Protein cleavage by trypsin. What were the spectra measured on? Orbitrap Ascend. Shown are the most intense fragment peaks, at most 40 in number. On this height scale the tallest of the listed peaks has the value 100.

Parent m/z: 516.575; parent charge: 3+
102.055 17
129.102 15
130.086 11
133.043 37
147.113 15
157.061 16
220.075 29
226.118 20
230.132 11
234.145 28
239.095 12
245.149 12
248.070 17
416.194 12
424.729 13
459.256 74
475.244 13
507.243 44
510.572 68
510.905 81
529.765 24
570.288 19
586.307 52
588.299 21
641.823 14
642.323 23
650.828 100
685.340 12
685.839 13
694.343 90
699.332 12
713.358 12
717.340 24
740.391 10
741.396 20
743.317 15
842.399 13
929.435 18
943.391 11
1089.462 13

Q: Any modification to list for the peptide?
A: Yes, namely carbamidomethylation on C1.

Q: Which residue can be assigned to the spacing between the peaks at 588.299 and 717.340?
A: For a gap of 129.041, the match is glutamate (E), with residue mass 129.043.

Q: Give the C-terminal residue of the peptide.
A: That is lysine (K).

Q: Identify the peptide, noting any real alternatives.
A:
  C[Carbamidomethyl]SELRNAEEPQSK (0.99)

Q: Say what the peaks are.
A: 650.828: y11^2+ | 694.343: y12^2+ | 510.905: precursor-17^3+ | 459.256: y4 | 510.572: precursor-18^3+ | 586.307: y10^2+ | 133.043: a1 | 220.075: a2 | 234.145: y2 | 529.765: y9^2+ | 717.340: y6 | 588.299: y5 | 226.118: int(PQ) | 570.288: y5-18 | 248.070: b2 | 102.055: E immonium | 129.102: y1-18 | 147.113: y1 | 743.317: b6-17 | 641.823: y11-18^2+ | 1089.462: b9 | 685.839: y12-18^2+ 13C | 416.194: b7^2+ | 685.340: y12-18^2+ | 699.332: y6-18 | 943.391: b8-17 | 230.132: y4^2+ | 130.086: y1-17

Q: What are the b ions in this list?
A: b2, b7 and b9.

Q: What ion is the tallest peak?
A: That peak, m/z 650.828, is y11^2+: the last 11 residues (ELRNAEEPQSK), charge 2+.